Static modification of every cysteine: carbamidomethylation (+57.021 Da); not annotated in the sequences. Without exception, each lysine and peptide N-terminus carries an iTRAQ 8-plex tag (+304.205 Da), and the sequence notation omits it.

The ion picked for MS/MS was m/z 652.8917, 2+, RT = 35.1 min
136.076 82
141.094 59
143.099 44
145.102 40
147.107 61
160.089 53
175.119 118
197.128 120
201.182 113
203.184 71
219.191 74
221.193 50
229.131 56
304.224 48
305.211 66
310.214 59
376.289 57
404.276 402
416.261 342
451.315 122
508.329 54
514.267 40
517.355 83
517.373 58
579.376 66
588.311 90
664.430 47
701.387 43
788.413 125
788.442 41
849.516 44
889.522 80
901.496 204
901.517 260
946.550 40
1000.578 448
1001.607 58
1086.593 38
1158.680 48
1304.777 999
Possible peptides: {"VLSIGDGIAR": "99%"}
PTMs: only the fixed ones
Formula: C50[13C]7H101N16[15N]O17
Precursor error: -6.0 ppm
Intensity explained: 57%
Cleavages seen: 7 of 9
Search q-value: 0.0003
Protein match: ATP synthase F(1) complex subunit alpha, mitochondrial (Atp5f1a, Q03265)
Residues: 74-83
Protein's organism: Mus musculus
Residues whose order the peaks leave open: G5-D6, I8-A9
Fragment assignments:
175.12 → y1
229.13 → y2-NH3
305.21 → tag ion
376.29 → a1
404.28 → b1
416.26 → y4
514.27 → y5-NH3
517.37 → b2
588.31 → y6
701.39 → y7
788.41 → y8
889.52 → b6
901.52 → y9
946.55 → b7
1304.78 → parent

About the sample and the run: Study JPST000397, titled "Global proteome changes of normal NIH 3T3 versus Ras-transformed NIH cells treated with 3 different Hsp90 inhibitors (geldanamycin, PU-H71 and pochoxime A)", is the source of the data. Derived from Mus musculus. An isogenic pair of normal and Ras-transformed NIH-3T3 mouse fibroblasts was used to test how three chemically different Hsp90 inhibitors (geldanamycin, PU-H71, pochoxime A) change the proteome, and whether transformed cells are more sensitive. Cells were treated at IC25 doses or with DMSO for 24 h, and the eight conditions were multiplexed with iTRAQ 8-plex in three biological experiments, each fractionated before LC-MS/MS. Conditions of this sample: material: cultured fibroblast cells; time: 24 h treatment; medium: DMEM with 10% fetal bovine serum; mixed in run: normal NIH-3T3 and Ras-transformed NIH-3T3 cells treated with vehicle (DMSO), geldanamycin, PU-H71 or pochoxime A. Cleavage enzyme: trypsin. Instrument of acquisition: TripleTOF 5600.